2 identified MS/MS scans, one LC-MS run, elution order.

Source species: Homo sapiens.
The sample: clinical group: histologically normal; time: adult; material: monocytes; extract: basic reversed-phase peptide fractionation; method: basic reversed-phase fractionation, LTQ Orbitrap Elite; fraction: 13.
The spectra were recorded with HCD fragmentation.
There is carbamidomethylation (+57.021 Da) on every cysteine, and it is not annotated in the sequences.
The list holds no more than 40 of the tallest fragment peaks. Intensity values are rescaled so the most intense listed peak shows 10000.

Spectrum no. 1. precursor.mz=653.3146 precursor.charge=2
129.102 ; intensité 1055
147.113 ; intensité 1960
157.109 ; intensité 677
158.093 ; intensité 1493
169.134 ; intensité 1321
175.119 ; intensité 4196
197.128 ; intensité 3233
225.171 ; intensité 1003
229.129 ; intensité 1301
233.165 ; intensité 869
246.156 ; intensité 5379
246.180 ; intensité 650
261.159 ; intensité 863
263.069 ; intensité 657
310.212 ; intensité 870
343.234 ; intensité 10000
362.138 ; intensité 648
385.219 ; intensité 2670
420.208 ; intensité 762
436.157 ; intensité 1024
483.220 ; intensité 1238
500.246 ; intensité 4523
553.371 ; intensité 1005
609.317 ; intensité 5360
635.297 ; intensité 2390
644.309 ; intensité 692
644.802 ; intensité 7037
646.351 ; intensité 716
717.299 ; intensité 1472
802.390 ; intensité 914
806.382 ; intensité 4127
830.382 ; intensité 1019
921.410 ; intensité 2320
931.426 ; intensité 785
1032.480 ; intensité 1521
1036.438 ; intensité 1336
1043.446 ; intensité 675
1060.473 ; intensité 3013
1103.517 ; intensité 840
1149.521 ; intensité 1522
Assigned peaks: y1-H2O = 157.109, y1-NH3 = 158.093, y1 = 175.119, y2-NH3 = 229.129, y2 = 246.156, b3 = 385.219, b4-NH3 = 483.220, b4 = 500.246, parent-H2O++ = 644.309, parent-NH3++ = 644.802, y6 = 646.351, b6 = 717.299, a7 = 802.390, y7 = 806.382, b7 = 830.382, y8 = 921.410, b8 = 931.426, a9 = 1032.480, y9 = 1036.438, b9-NH3 = 1043.446, b9 = 1060.473, y10 = 1149.521
Proposed peptide: RLDDCGLTEAR
Confidence: secure
Other contenders: none in contention
Precursor mass error: +0.3 ppm
Intensity explained: 58%
Source protein: Ribonuclease inhibitor (RNH1, P13489)
Position in protein: 34-44

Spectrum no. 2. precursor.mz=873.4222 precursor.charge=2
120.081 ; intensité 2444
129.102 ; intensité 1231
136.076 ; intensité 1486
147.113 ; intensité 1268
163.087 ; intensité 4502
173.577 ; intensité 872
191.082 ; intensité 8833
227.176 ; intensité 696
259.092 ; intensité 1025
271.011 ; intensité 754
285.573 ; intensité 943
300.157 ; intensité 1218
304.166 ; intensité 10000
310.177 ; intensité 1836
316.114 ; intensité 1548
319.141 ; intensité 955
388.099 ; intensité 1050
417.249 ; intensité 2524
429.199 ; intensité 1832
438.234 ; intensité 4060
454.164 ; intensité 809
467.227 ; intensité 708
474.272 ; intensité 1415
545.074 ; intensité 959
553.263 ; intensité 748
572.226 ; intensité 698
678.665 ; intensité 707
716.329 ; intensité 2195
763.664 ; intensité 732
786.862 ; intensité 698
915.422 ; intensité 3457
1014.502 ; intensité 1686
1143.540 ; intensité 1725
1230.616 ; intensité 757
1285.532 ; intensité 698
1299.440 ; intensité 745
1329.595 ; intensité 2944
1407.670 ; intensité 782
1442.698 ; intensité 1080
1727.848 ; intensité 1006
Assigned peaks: imm F = 120.081, y1-H2O = 129.102, imm Y = 136.076, y1 = 147.113, a1 = 163.087, b1 = 191.082, internal LL = 227.176, internal EE = 259.092, internal LGE = 300.157, b2 = 304.166, y2 = 310.177, internal GEE = 316.114, b3 = 417.249, internal LGEE = 429.199, y4 = 438.234, b4 = 474.272, y5 = 553.263, y6 = 716.329, y8 = 915.422, y9 = 1014.502, y10 = 1143.540, y12 = 1329.595, y13 = 1442.698
Proposed peptide: [Carbamyl]-FLLGEEVAQYDGAYK
Confidence: secure
Other contenders: none in contention
Precursor mass error: -0.6 ppm
Intensity explained: 81%
Source protein: Pyruvate dehydrogenase E1 component subunit beta, mitochondrial (PDHB, P11177)
Position in protein: 54-68